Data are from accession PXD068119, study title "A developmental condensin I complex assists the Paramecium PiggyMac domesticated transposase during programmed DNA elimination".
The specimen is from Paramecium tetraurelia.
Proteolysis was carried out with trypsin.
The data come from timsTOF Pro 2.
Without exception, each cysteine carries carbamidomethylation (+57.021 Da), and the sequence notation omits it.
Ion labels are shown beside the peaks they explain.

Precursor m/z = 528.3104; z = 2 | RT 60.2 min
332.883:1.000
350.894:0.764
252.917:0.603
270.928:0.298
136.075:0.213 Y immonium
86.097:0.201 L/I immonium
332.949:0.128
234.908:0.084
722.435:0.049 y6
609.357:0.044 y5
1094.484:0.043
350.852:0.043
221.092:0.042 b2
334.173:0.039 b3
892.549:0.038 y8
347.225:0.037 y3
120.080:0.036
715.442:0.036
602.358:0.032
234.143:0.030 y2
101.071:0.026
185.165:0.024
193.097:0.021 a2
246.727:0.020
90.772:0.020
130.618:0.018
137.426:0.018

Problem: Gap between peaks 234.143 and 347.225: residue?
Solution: Gap of 113.082 observed, consistent with residue mass 113.084 for leucine or isoleucine (L/I).

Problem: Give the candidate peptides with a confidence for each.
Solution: YGLIYVISK
How sure: confident
Other candidates: n/a

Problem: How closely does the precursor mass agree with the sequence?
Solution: The theoretical value, m/z 528.3104, yields a relative error of 0.0 ppm.

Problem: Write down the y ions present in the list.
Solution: y2, y3, y5, y6 and y8.

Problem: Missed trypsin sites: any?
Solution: No missed sites.

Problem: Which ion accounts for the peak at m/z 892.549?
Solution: m/z 892.549 is due to y8, that is, the last 8 residues (GLIYVISK), charge 1+.